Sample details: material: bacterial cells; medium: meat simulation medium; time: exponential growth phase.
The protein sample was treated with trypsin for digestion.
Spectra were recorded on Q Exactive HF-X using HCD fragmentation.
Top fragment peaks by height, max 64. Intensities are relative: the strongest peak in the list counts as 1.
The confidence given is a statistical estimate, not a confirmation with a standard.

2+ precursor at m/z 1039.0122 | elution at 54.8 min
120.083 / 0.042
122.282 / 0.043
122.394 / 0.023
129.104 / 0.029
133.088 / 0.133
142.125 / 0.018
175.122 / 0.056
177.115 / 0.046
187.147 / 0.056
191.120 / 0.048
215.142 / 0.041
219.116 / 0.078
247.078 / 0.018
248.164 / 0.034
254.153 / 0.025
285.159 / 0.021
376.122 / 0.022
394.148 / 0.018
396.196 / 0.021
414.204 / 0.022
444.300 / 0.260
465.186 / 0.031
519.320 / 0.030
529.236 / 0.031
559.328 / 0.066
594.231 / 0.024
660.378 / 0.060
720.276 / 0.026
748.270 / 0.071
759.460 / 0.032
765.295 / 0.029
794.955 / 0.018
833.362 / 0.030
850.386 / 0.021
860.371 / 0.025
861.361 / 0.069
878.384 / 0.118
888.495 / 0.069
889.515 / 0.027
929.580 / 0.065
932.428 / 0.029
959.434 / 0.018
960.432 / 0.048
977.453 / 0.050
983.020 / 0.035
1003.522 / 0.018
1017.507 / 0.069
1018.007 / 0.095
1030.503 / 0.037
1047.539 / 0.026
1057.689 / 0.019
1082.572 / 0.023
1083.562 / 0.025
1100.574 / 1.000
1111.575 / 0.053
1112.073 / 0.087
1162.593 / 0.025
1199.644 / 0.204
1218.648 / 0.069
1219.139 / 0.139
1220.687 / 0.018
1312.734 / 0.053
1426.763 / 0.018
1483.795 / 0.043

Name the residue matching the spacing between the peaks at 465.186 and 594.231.
A difference of 129.045 is observed; it matches glutamate (E), residue mass 129.043.

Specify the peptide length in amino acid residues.
Number of residues: 19.

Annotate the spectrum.
imm F 120.083 | y1 175.122 | a2 191.120 | b2 219.116 | internal-MD 247.078 | internal-GNL 285.159 | internal-MDE 376.122 | internal-FMD 394.148 | internal-EGNL 414.204 | y4 444.300 | b4 465.186 | y5 559.328 | b5 594.231 | y6 660.378 | b7-NH3 748.270 | b7 765.295 | a8 850.386 | b8-H2O 860.371 | b8-NH3 861.361 | b8 878.384 | y8 888.495 | b9-H2O 959.434 | b9-NH3 960.432 | b9 977.453 | y9 1003.522 | prec-NH3^2 1030.503 | y10-H2O 1082.572 | y10 1100.574 | y11 1199.644 | y12 1312.734 | y13 1426.763 | y14 1483.795

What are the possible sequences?
AFMDEGNLVPDEVTN[+0.9840]GIVR
Confidence in the match: 99%
Lower-ranked matches: n/a